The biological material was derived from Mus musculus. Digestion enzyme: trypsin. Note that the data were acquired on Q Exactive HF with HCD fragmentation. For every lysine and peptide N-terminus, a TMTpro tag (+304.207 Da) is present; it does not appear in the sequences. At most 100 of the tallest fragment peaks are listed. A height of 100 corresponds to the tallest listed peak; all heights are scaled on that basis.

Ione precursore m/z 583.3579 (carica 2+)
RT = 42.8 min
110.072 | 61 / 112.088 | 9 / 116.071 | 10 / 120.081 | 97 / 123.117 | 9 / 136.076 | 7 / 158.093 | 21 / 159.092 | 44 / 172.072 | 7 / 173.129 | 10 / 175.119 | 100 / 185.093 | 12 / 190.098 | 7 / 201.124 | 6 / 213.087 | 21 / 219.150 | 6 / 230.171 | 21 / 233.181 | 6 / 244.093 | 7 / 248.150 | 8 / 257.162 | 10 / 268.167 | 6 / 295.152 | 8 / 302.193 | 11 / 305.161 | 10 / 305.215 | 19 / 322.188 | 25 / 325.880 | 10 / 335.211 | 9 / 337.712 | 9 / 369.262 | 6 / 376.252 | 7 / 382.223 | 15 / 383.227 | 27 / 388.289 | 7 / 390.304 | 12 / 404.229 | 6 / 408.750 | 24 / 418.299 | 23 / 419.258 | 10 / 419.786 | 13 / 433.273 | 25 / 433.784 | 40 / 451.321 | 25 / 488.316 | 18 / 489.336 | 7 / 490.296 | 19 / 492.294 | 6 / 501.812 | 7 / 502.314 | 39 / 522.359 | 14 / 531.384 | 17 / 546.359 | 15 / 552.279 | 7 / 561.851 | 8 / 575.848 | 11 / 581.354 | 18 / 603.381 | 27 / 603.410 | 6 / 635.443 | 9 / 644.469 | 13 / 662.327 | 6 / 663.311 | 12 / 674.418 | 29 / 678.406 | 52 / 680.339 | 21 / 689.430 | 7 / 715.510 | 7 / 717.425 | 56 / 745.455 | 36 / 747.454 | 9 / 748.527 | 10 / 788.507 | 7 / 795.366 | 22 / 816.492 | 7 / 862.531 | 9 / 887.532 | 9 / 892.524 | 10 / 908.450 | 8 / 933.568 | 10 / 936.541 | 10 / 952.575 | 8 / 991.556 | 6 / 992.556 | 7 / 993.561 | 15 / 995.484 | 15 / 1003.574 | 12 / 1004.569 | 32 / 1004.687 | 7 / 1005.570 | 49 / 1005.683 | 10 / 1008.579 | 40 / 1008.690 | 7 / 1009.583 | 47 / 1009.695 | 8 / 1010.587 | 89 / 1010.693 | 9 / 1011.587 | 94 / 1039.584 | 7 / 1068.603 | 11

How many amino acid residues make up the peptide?
8 amino acid residues.

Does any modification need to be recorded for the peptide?
Negative.

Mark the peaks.
175.12 y1; 492.29 y4; 747.45 y7; 419.26 b1; 490.30 b2; 603.38 b3; 674.42 b4; 745.46 b5; 892.52 b6; 158.09 y1-NH3; 257.16 y2-NH3; 404.23 y3-NH3; 112.09 R-NH3 immonium; 120.08 F immonium; 305.22 cleaved tag

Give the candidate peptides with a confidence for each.
NALAAFVR - 99%